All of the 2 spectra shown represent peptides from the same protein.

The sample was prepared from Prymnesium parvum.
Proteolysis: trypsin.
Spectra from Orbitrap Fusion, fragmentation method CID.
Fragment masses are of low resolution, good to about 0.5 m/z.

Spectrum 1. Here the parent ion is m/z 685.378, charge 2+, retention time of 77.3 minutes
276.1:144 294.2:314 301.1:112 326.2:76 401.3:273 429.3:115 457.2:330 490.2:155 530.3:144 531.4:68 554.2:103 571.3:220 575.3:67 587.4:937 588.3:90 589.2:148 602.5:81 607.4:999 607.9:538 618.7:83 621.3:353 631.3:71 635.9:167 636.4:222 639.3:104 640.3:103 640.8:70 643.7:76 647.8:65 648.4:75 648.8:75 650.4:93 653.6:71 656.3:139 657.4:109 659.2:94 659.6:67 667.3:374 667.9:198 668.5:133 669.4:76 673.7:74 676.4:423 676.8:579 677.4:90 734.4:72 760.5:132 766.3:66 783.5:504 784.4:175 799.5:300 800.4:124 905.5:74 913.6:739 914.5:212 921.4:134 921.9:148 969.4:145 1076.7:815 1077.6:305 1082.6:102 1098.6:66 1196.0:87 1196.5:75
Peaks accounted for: 401.3 = y3+ +IIR | 530.3 = y4+ +E | 587.4 = y5+ +G | 799.5 = y7+ +LV | 913.6 = y8+ +N | 1076.7 = y9+ +Y | 607.4 = y10++ +H | 635.9 = y11++ +G | 294.2 = b3+ +VGH | 457.2 = b4+ +Y | 571.3 = b5+ +N | 783.5 = b7+ +LV | 969.4 = b9+ +GE | 1082.6 = b10+ +I | 276.1 = b3-H2O+ | 554.2 = b5-NH3+ | 667.3 = b6-NH3+ | 766.3 = b7-NH3+ | 429.3 = a4+ | 676.8 = parent-H2O++ | 531.4 = y4+ 13C | 588.3 = y5+ 13C | 784.4 = b7+ 13C | 800.4 = y7+ 13C | 914.5 = y8+ 13C | 1077.6 = y9+ 13C
Possible identities:
- VGHYNLVGEIIR 99%

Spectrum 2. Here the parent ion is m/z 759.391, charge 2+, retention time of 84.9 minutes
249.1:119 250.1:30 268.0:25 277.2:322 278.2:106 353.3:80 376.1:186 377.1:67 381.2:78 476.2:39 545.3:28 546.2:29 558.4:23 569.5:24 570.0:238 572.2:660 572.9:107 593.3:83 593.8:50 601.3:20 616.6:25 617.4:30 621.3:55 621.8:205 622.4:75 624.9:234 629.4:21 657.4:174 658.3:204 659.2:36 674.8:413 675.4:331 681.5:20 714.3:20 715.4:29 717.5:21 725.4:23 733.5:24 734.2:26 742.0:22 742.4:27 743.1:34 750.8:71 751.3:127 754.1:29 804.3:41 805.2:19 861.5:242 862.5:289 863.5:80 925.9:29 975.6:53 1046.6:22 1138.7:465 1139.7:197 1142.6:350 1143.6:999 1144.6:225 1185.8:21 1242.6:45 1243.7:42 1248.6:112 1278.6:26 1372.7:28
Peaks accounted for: 476.2 = y4+ | 733.5 = y6+ +QE | 861.5 = y8+ +GA | 1142.6 = y11+ +PAI | 572.2 = y11++ | 621.8 = y12++ +V | 277.2 = b2+ +FE | 376.1 = b3+ +V | 657.4 = b6+ +PAI | 714.3 = b7+ +G | 1242.6 = b12+ | 715.4 = y6-H2O+ | 249.1 = a2+ | 629.4 = a6+ | 751.3 = parent-NH3++ | 377.1 = b3+ 13C | 1243.7 = b12+ 13C
Possible identities:
- FEVPAIGAQESLEK 99%

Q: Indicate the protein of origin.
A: H(+)-transporting two-sector ATPase (AB1Y20_014614, A0AB34IDL3).

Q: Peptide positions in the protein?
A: VGHYNLVGEIIR (32-43), FEVPAIGAQESLEK (571-584).

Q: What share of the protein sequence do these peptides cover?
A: Together they cover 26 out of 602 residues (4%).